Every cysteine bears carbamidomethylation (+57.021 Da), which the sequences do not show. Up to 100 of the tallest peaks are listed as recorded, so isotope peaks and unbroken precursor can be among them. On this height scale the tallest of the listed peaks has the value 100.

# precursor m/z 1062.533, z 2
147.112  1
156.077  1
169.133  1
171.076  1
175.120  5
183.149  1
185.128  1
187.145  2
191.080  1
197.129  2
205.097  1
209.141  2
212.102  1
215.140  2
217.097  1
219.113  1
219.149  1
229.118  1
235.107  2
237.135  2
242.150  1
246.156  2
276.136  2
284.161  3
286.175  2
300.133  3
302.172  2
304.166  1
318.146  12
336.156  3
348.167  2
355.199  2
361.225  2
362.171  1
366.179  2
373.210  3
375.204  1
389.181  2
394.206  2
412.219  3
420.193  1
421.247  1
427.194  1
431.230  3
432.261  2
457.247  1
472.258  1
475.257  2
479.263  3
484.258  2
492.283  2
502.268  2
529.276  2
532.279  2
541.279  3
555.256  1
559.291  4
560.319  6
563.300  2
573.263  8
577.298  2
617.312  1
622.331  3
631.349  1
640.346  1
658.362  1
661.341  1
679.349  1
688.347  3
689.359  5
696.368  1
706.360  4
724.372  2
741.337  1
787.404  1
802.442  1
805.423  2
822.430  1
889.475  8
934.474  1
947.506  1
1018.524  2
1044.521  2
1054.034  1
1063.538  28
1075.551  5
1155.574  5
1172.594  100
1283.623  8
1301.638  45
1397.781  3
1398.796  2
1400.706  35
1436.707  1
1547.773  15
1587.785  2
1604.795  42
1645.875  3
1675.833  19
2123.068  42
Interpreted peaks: 175.120 = y1, 246.156 = y2, 432.261 = y4, 560.319 = y5, 689.359 = y6, 802.442 = y7, 889.475 = y8, 1018.524 = y9, 1075.551 = y10, 1172.594 = y11, 1301.638 = y12, 1400.706 = y13, 1547.773 = y14, 1604.795 = y15, 1675.833 = y16, 235.107 = b2, 336.156 = b3, 577.298 = b6, 724.372 = b7, 1155.574 = y11-NH3, 1283.623 = y12-H2O, 1587.785 = y15-NH3, 217.097 = b2-H2O, 318.146 = b3-H2O, 431.230 = b4-H2O, 502.268 = b5-H2O, 559.291 = b6-H2O, 706.360 = b7-H2O, 805.423 = b8-H2O, 934.474 = b9-H2O, 1054.034 = precursor-NH3 2+, 185.128 = int(LA), 187.145 = int(TL-CO), 197.129 = int(TL-H2O), 205.097 = int(GF), 215.140 = int(TL), 229.118 = int(VE), 242.150 = int(LAG), 276.136 = int(AGF), 284.161 = int(STL-H2O), 286.175 = int(TLA), 302.172 = int(STL), 304.166 = int(GFV), 373.210 = int(STLA), 375.204 = int(AGFV)
Interpretation: FSTLAGFVEPGESIEQSVAR, high
Formula: C94H146N24O32
Calculated monoisotopic mass: 2123.0535 Da
Protein: NAD(+) diphosphatase (nudC, A0ABY3YZA8)
Location: 201-220
Residues the ladder does not order: F1-S2, S17-V18

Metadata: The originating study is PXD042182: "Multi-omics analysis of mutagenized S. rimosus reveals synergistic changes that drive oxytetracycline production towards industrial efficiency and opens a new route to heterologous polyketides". Material from Streptomyces rimosus subsp. rimosus was analysed. Sample details: material: cells. Proteins were proteolysed with trypsin. Instrument for these spectra: Q Exactive HF. Charge deconvolution was applied to those fragments whose charge was readable.